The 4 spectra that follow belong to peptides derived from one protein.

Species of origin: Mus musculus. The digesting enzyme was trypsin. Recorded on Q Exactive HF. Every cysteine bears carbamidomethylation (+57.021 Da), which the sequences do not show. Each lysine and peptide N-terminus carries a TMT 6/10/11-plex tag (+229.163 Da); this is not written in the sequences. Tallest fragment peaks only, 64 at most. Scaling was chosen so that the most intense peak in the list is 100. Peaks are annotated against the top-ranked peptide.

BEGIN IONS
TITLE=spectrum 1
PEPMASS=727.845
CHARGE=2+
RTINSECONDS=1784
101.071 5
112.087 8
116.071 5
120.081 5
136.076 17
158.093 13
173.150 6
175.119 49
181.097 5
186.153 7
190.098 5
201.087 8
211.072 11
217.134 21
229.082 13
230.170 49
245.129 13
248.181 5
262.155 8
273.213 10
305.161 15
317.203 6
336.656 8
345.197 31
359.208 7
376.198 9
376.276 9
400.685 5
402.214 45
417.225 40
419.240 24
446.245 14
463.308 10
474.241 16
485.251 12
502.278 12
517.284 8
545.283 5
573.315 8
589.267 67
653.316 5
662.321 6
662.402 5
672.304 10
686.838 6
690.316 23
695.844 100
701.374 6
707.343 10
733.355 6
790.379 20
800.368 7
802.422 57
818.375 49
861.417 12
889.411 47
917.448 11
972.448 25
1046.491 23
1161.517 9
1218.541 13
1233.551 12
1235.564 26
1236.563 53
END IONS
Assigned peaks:
101.071,imm Q
112.087,imm R-17
120.081,imm F
158.093,y1-17
175.119,y1
230.170,intact tag
305.161,y2-17
317.203,a1
345.197,b1
402.214,y3-17
419.240,y3
446.245,a2
474.241,b2
502.278,y4-64
573.315,y5-64
589.267,b3
662.321,a4
672.304,b4-18
690.316,b4
695.844,precursor-64^2
701.374,y6-64
790.379,a5
800.368,b5-18
802.422,y7-64
818.375,b5
861.417,a6
889.411,b6
917.448,y8-64
972.448,b7-64
1046.491,y9-64
Putative peptide: DEDTQAM[Oxidation]PFR
Chance of being right: 99%

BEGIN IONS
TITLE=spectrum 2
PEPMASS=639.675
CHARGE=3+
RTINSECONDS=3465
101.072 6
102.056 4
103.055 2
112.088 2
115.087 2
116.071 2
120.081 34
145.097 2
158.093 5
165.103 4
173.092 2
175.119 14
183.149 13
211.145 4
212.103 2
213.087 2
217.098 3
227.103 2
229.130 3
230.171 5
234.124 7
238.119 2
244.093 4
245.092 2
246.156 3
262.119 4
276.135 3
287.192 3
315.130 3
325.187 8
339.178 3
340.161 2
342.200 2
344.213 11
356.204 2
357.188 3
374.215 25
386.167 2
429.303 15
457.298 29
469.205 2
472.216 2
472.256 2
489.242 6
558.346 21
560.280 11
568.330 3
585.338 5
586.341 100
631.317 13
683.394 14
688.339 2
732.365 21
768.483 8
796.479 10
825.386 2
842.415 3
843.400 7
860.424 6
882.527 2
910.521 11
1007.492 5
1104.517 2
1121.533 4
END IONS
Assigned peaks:
101.072,imm Q
102.056,imm E
112.088,imm R-17
120.081,imm F
145.097,internal-TA-28
158.093,y1-17
173.092,internal-TA
175.119,y1
183.149,internal-PI-28
211.145,internal-PI
227.103,internal-EP
229.130,y2-17
230.171,intact tag
234.124,internal-NF-28
244.093,internal-DQ
246.156,y2
262.119,internal-NF
276.135,internal-FQ
287.192,b1
315.130,internal-ADQ
325.187,internal-PIN
344.213,b2
356.204,y3-18
357.188,y3-17
374.215,y3
386.167,internal-AADQ
429.303,a3
457.298,b3
472.216,y4-17
472.256,internal-PINF
489.242,y4
558.346,a4
560.280,y5
568.330,b4-18
586.341,b4
631.317,y6
683.394,b5
732.365,y7
768.483,a6
796.479,b6
842.415,y8-18
843.400,y8-17
860.424,y8
882.527,a7
910.521,b7
1007.492,y9
1104.517,y10-17
1121.533,y10
Putative peptide: GGLEPINFQTAADQAR
Chance of being right: 99%

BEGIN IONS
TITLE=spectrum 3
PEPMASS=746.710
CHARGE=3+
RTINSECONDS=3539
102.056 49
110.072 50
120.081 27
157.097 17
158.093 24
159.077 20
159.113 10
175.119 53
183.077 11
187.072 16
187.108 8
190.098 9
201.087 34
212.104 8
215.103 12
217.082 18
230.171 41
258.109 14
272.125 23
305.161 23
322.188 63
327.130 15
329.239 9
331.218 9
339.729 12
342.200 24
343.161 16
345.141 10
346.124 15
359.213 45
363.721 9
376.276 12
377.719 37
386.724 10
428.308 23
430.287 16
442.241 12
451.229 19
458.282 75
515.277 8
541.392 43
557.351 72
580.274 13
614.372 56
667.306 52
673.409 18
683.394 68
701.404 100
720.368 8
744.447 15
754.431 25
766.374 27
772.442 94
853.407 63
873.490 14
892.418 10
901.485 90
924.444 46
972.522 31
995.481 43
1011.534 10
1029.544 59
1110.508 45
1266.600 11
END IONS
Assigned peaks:
102.056,imm E
120.081,imm F
157.097,internal-VG
158.093,y1-17
159.077,internal-SA
159.113,internal-SV-28
175.119,y1
183.077,internal-AE-18
187.072,internal-DA
187.108,internal-SV
201.087,internal-AE
215.103,internal-VD
217.082,internal-SE
230.171,intact tag
258.109,internal-EAG
272.125,internal-AEA
305.161,y2-17
322.188,y2
331.218,a1
343.161,internal-AGVD
345.141,internal-GSAE
346.124,internal-SEE
359.213,b1
430.287,a2
451.229,y3
458.282,b2
557.351,b3
580.274,y4
614.372,b4
667.306,y5
673.409,a5
683.394,b5-18
701.404,b5
744.447,a6
754.431,b6-18
766.374,y6
772.442,b6
853.407,y7
873.490,a7
901.485,b7
924.444,y8
972.522,b8
995.481,y9
1011.534,b9-18
1029.544,b9
1110.508,y10
1266.600,y12
Putative peptide: EVVGSAEAGVDAASVSEEFR
Chance of being right: 99%

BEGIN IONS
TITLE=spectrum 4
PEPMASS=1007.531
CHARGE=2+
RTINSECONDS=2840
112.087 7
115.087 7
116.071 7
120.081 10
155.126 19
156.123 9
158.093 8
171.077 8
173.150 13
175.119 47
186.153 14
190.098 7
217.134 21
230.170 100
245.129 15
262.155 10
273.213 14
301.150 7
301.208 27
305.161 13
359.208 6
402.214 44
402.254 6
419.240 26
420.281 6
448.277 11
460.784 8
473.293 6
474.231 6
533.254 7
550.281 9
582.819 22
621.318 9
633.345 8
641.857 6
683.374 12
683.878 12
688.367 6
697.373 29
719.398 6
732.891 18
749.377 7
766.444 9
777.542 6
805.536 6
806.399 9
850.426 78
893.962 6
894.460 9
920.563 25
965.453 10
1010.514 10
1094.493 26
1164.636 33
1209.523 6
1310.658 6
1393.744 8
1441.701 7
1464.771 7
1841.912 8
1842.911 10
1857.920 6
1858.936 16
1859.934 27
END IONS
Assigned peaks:
112.087,imm R-17
120.081,imm F
158.093,y1-17
175.119,y1
217.134,internal-PF-28
230.170,intact tag
245.129,internal-PF
273.213,a1
301.150,internal-TQA
301.208,b1
305.161,y2-17
402.214,y3-17
419.240,y3
420.281,a2
448.277,b2
473.293,internal-KD
533.254,y4-17
550.281,y4
582.819,b6^2
621.318,y5
633.345,b7^2
688.367,b8-18^2
697.373,b8^2
732.891,b9^2
749.377,y6
777.542,a3
805.536,b3
850.426,y7
920.563,b4
965.453,y8
1094.493,y9
1164.636,b6
1209.523,y10
1393.744,b8
1464.771,b9
Putative peptide: AFKDEDTQAMPFR
Chance of being right: 99%

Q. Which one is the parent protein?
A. Ovalbumin (SERPINB14, P01012, Gallus gallus).

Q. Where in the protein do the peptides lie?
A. GGLEPINFQTAADQAR (128-143), AFKDEDTQAMPFR (188-200), DEDTQAMPFR (191-200), EVVGSAEAGVDAASVSEEFR (341-360).

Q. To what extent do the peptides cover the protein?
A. The sequence coverage is 49 of 386 residues, equal to 13%.